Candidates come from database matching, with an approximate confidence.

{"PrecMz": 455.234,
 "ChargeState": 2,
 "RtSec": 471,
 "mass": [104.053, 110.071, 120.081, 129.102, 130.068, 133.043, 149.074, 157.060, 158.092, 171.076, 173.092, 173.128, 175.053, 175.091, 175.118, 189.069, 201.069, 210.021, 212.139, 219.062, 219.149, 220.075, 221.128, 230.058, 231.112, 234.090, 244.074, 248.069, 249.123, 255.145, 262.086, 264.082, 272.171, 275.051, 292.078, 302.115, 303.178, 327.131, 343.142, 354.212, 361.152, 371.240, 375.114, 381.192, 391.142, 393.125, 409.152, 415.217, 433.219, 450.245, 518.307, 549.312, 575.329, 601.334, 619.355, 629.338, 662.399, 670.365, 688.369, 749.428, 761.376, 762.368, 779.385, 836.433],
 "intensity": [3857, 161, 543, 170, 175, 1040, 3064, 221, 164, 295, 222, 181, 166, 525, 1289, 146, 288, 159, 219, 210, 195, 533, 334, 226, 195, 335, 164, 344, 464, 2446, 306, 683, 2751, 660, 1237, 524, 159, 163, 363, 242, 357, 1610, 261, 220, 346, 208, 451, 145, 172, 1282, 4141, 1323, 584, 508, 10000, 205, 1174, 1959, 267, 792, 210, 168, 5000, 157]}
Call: C[+57.0215]SLVFQR [secure]
Elemental formula: C39H64N12O11S
Calculated monoisotopic mass: 908.4538 Da
Intensity explained: 17%
Backbone bonds with an ion: 6 of 6
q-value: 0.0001
Neutral mass: 908.453 Da
Residues the ladder does not order: none
Peak identities: imm(F) = 120.081; a1 = 133.043; y1-NH3 = 158.092; y1 = 175.118; a2 = 220.075; b2-H2O = 230.058; b2 = 248.069; y2 = 303.178; b3-H2O = 343.142; b3 = 361.152; y3-NH3 = 433.219; y3 = 450.245; y4 = 549.312; y5 = 662.399; y6 = 749.428
Looks chimeric with: MC[+57.0215]TFVPR, charge 2, m/z 455.72; its peaks: y2 = 272.171; b2 = 292.078; y3 = 371.240; b3 = 393.125; y4 = 518.307; y5 = 619.355; y6 = 779.385

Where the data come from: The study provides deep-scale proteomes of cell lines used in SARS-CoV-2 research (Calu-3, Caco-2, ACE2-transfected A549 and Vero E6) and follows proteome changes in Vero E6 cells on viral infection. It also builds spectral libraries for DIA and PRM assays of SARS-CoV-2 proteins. Digestion was done with trypsin. MS/MS acquired on Orbitrap Fusion Lumos.